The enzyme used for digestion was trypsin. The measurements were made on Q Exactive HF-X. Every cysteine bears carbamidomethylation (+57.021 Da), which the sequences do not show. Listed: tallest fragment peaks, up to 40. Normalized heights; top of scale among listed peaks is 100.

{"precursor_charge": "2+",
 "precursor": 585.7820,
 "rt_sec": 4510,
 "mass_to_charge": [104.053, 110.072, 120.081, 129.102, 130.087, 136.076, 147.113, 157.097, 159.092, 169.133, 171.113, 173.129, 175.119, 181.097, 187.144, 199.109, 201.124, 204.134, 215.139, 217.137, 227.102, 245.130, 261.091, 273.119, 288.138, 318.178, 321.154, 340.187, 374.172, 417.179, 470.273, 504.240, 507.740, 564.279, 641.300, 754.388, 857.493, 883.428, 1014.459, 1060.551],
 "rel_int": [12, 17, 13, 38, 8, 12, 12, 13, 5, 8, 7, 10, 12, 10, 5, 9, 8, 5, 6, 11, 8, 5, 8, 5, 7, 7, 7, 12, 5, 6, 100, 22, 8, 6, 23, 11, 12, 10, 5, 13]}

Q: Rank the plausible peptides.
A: [Carbamyl]-LMELHGEGGGK [90%]

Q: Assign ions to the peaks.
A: 129.102 [a1], 641.300 [y7], 504.240 [y6], 110.072 [immonium H], 157.097 [b1], 147.113 [y1], 104.053 [immonium M], 754.388 [y8], 883.428 [y9], 261.091 [int ME], 130.087 [y1-NH3], 507.740 [y10(2+)], 318.178 [y4], 288.138 [b2], 321.154 [y7(2+)], 417.179 [b3], 1014.459 [y10], 204.134 [y2], 374.172 [int MEL]